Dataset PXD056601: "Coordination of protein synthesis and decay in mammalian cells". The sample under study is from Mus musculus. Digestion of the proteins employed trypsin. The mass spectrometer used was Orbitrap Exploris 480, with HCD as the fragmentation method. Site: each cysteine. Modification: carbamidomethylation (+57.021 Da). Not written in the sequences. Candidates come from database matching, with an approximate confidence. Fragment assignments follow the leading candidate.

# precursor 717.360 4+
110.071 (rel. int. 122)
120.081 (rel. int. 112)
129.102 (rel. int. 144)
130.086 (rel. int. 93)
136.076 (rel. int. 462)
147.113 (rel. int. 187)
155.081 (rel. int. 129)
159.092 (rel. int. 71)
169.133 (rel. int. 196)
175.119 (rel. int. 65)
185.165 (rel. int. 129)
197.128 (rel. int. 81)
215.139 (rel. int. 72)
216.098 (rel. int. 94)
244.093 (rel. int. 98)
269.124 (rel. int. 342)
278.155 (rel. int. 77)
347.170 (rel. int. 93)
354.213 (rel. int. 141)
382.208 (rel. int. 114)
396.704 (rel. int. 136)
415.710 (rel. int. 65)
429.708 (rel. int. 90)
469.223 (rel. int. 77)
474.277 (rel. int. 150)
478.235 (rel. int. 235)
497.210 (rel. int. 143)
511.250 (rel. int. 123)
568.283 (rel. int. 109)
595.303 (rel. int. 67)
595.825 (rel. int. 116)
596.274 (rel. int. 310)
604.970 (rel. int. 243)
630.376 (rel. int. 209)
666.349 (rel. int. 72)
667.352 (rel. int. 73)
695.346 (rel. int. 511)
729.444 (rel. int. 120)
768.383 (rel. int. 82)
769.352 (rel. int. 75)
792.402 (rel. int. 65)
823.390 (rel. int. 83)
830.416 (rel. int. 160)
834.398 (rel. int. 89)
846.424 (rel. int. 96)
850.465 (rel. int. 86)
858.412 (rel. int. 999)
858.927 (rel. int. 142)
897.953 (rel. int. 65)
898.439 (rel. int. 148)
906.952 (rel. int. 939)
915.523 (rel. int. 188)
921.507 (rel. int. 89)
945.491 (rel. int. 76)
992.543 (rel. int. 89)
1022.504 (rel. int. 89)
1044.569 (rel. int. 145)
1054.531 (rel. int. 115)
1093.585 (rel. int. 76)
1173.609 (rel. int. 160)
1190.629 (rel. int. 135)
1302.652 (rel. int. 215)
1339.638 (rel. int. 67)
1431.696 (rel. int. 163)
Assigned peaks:
ion	m/z
y1	147.113
y2	278.155
y4	474.277
y5	630.376
y6	729.444
y7	915.523
y8	1044.569
y9	1173.609
y10	1302.652
y11	1431.696
y15(2+)	906.952
y15(3+)	604.970
b5	497.210
b6	596.274
b7	695.346
b8	858.412
b8(2+)	429.708
b9(2+)	478.235
b10	1054.531
y1-18	129.102
y1-17	130.086
y15-18(2+)	897.953
y15-17(2+)	898.439
a6	568.283
a7	667.352
a8	830.416
int(PG)	155.081
int(PV-28)	169.133
int(PV)	197.128
int(PGN)	269.124
int(PGNL)	382.208
int(PGNLE)	511.250
imm H	110.071
imm Y	136.076
imm W	159.092
Putative peptide: SNASHVVYPVPGNLEEEEWVRPVMK
Certainty: secure, 99%
Modified residues: none
Molecular formula: C128H196N34O39S
Share of listed intensity explained: 74%
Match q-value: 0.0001
Protein's organism: Mus musculus
Measured neutral mass: 2865.411 Da
Residues the ladder does not order: S1-H5, P11-L14, P22-V23